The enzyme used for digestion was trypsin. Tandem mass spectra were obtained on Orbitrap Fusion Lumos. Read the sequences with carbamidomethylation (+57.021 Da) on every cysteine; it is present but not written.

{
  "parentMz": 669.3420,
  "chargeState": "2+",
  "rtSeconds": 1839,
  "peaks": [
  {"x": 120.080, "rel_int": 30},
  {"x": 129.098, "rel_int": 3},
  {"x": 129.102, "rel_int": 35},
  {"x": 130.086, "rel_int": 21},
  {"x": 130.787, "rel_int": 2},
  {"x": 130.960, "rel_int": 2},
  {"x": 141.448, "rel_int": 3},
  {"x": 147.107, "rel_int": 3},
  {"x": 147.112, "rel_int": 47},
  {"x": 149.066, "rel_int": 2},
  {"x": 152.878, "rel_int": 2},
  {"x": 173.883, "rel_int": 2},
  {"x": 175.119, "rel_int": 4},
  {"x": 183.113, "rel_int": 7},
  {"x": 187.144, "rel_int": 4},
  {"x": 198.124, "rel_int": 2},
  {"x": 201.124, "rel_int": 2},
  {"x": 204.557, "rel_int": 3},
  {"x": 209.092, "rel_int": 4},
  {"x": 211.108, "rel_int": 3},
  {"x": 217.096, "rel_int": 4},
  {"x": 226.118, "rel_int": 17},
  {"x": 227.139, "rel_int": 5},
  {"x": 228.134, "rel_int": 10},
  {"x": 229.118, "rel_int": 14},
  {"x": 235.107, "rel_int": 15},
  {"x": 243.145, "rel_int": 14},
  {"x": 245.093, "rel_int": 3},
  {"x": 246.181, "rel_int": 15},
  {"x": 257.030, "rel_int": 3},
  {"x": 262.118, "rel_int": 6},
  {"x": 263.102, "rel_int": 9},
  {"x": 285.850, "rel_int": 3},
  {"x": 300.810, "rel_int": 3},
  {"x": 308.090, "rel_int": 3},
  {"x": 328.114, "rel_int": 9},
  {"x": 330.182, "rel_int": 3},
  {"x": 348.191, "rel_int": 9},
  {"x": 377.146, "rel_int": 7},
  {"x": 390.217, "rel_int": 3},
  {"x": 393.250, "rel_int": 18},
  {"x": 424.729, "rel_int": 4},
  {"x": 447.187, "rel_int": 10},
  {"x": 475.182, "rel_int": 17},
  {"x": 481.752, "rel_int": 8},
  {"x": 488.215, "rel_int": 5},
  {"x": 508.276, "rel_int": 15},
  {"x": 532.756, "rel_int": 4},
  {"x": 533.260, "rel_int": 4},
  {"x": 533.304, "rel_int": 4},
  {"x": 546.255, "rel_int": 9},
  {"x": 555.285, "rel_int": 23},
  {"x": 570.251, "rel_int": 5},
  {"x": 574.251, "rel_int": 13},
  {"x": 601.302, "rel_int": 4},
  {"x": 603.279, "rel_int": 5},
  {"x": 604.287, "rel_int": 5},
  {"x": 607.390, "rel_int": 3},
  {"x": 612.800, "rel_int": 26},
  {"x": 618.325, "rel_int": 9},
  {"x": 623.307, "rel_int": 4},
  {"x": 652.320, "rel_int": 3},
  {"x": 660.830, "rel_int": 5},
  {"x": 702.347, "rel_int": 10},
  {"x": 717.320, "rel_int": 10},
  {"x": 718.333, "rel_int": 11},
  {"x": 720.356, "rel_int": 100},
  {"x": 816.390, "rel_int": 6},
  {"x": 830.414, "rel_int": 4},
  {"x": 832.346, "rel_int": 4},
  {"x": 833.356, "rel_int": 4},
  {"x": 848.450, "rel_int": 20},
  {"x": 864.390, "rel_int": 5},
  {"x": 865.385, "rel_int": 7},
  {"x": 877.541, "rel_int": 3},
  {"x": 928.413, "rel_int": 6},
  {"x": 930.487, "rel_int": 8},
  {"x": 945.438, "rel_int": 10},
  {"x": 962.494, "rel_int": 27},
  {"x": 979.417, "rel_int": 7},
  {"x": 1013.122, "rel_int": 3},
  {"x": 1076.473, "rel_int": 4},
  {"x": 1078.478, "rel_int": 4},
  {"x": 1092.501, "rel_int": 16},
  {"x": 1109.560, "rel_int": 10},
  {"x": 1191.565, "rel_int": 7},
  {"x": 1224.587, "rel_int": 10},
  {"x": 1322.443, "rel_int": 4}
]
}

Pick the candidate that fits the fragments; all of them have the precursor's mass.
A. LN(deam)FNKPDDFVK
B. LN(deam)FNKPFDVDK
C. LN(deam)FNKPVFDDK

Choose A, LN(deam)FNKPDDFVK.

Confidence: confident
Assignments:
147.112,y1
246.181,y2
393.250,y3
508.276,y4
623.307,y5
720.356,y6
848.450,y7
424.729,y7++
962.494,y8
481.752,y8++
1109.560,y9
555.285,y9++
1224.587,y10
612.800,y10++
229.118,b2
618.325,b5
945.438,b8
1092.501,b9
1191.565,b10
129.102,y1-H2O
130.086,y1-NH3
702.347,y6-H2O
604.287,y10-NH3++
211.108,b2-H2O
601.302,b5-NH3
928.413,b8-NH3
201.124,a2
348.191,a3
660.830,precursor-NH3++
235.107,internal N(deam)F-CO
243.145,internal NK
262.118,internal FN
263.102,internal N(deam)F
328.114,internal PDD
377.146,internal N(deam)FN
390.217,internal FNK
475.182,internal PDDF
574.251,internal PDDFV
120.080,F immonium